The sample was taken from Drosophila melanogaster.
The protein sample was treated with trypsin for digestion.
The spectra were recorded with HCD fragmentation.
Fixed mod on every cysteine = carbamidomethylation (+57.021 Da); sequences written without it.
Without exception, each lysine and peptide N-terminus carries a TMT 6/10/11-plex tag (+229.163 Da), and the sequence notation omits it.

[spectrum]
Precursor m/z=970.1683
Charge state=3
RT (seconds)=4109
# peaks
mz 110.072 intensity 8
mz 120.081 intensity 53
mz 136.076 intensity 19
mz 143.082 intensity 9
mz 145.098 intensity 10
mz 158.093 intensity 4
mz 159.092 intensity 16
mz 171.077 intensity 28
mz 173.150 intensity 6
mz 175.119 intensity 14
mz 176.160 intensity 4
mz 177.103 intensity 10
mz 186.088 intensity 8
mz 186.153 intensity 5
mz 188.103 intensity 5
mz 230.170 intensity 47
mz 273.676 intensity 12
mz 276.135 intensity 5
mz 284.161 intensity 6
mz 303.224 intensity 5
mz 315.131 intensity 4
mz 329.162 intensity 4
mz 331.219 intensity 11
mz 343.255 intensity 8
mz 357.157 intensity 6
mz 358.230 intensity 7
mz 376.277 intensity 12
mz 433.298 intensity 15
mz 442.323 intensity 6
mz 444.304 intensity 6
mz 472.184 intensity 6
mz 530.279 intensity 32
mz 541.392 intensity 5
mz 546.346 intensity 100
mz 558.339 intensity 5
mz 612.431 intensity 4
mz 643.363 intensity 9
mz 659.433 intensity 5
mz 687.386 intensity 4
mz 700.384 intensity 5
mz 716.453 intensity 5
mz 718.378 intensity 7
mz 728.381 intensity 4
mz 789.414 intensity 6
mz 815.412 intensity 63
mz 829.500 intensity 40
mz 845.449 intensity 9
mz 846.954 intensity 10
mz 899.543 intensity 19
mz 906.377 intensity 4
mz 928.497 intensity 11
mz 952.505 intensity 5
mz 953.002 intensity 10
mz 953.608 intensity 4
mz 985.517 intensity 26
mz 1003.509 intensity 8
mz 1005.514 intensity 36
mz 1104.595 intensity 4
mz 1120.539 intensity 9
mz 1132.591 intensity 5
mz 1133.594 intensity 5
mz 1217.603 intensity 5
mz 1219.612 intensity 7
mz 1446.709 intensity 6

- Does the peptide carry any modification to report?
  No, none.

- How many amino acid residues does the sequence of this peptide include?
  The peptide is 22 residues long.

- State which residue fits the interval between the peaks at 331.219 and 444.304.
  Taking the difference yields 113.085, in agreement with leucine or isoleucine (L/I), residue mass 113.084.

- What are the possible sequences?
  TICNAVDVDKDVDGFNEVNIGR
Confidence: 99%

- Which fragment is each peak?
  175.119 y1, 558.339 y5, 687.386 y6, 1005.514 y9, 1120.539 y10, 1219.612 y11, 331.219 b1, 444.304 b2, 718.378 b4, 789.414 b5, 1003.509 b7, 1217.603 b9, 845.449 b11^2, 952.505 b13^2, 158.093 y1-17, 303.224 a1, 120.081 Imm-F, 230.170 cleaved tag, 953.002 b13^2 isotope